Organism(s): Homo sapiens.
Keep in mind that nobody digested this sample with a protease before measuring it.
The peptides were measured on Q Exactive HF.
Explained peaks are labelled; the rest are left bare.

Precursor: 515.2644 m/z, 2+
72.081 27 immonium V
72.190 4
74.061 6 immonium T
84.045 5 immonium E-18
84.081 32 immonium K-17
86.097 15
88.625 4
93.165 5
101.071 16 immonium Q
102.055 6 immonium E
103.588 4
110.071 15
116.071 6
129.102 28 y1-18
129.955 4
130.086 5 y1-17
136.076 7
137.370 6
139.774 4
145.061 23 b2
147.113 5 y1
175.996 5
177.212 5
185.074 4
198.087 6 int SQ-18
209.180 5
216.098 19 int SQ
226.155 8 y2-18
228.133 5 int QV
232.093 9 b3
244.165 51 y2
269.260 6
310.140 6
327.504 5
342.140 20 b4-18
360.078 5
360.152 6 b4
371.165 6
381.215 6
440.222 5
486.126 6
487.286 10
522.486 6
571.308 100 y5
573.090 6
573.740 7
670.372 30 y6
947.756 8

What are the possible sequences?
SGSQVPTEPK, probability 99%

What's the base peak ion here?
mz=571.308; ion=y5; description=the last 5 residues (PTEPK), charge 1+

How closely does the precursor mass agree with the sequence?
Calc. m/z 515.2642, error +0.4 ppm.

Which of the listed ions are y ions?
y1, y2, y5 and y6.

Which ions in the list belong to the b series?
b2, b3 and b4.